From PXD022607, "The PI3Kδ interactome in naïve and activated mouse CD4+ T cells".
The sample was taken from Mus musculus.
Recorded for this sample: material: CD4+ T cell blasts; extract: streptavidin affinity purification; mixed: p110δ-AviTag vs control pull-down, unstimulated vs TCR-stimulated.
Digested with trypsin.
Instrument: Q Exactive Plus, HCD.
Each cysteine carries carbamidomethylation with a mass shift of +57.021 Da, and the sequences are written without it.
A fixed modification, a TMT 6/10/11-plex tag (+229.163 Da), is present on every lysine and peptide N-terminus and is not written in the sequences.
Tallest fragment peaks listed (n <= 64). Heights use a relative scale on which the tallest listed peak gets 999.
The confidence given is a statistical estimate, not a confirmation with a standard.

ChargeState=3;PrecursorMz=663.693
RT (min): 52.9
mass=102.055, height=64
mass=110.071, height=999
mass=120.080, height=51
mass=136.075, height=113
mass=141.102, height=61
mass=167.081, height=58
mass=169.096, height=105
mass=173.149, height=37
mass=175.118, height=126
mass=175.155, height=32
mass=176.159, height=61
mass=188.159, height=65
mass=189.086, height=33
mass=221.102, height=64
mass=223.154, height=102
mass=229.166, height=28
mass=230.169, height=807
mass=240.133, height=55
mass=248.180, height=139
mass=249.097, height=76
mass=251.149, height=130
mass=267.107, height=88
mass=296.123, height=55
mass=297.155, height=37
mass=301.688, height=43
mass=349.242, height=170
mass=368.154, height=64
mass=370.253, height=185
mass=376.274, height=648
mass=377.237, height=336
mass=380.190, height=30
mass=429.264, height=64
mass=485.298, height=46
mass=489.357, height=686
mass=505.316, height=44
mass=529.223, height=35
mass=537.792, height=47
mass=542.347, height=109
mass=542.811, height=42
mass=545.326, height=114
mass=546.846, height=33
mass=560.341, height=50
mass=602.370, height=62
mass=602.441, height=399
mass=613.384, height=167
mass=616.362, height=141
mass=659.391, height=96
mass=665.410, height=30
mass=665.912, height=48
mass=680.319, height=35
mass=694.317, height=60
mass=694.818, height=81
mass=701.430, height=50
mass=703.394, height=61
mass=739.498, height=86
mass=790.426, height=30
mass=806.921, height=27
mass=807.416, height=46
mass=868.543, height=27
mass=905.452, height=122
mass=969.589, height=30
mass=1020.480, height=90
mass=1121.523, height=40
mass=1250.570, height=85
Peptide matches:
1. FPAASSDN[+0.9840]TEHLIK (confidence 0.99)
Mods: deamidation on N8
Elemental formula: C83[13C]8H143N19[15N]2O28
Theoretical neutral mass: 1988.0621 Da
Explained intensity: 78%
Protein: Phosphatidylinositol 3-kinase regulatory subunit alpha (Pik3r1, P26450)
Protein positions: 275-288
Measured neutral mass: 1988.057 Da
Stretches of unproven order: P2-A3
Ions assigned: 102.06 imm. E; 110.07 imm. H; 120.08 imm. F; 141.10 int(PA-CO); 169.10 int(PA); 223.15 int(HL-CO); 230.17 tag ion; 240.13 int(PAA); 249.10 int(EH-H2O); 251.15 int(HL); 267.11 int(EH); 349.24 a1; 368.15 int(TEH); 370.25 y4 2+; 376.27 y1; 377.24 b1; 380.19 int(EHL); 485.30 y6 2+; 489.36 y2; 529.22 int(PAASSD); 542.81 y7 2+; 545.33 b3; 602.44 y3; 616.36 b4; 694.32 b11 2+; 694.82 b11 2+ M+1; 703.39 b5; 739.50 y4; 790.43 b6; 806.92 y13 2+; 807.42 y13 2+ M+1; 868.54 y5; 905.45 b7; 969.59 y6; 1020.48 b8; 1121.52 b9; 1250.57 b10